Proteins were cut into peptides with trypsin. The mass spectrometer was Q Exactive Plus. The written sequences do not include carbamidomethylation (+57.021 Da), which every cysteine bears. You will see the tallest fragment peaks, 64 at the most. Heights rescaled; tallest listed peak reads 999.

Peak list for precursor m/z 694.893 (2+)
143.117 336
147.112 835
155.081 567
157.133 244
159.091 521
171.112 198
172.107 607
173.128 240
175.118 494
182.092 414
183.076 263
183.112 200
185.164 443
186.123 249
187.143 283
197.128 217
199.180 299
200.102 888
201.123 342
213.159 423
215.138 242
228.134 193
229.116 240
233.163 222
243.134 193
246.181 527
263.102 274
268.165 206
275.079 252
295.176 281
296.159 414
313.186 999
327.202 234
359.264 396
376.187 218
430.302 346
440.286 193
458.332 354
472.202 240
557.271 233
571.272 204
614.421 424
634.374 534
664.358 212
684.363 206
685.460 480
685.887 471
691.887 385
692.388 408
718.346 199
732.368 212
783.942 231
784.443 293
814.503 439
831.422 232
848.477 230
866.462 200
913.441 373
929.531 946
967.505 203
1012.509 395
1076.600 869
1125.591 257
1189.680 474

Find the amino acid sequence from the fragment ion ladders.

For precursor m/z 694.893 and charge 2+: neutral mass 1387.771 Da.

y ions: C-terminus first, starting mass water plus a proton (19.018):
y1 147.112: +128.094 = K
y2 246.181: +99.069 = V
y3 359.264: +113.083 = L/I
y4 458.332: +99.068 = V
y? 614.421: +156.089 = maybe R, or G + V; order not shown
y? 685.460: +71.039 = A
y? 814.503: +129.043 = E
y? 929.531: +115.028 = D
y? 1076.600: +147.069 = F
y? 1189.680: +113.080 = L/I
From the last y ion to the whole peptide (MH+): 199.10 = maybe A + Q; order not shown

Take a proton (1.007) as the start and read the b series from the N-terminus:
b2 200.102: +199.095 = maybe A + Q; order not shown
b3 313.186: +113.084 = L/I

What the steps support is <gap 199.095>LFDEA<gap 156.089>VLVK; they leave the rest open. L = Leu or Ile.

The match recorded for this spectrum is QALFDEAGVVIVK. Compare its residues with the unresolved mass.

QA weighs 199.096, for the gap of 199.095.
GV weighs 156.090, for the gap of 156.089.
Total: 1387.771 Da calculated, 1387.771 Da from the precursor.

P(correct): 0.99
Peak assignments:
313.186  b3+
929.531  y9+
200.102  b2+
1076.600  y10+
147.112  y1+
172.107  a2+
246.181  y2+
685.460  y7+
1189.680  y11+
685.887  parent-H2O++
185.164  int VI-CO
814.503  y8+
614.421  y6+
213.159  int VI
182.092  b2-H2O+
296.159  b3-NH3+
359.264  y3+
1012.509  b10-H2O+
913.441  b9-H2O+
458.332  y4+
295.176  b3-H2O+
263.102  int FD
183.076  b2-NH3+
1125.591  b11-H2O+
327.202  int AGVV
557.271  b5-H2O+
376.187  int LFD
228.134  int AGV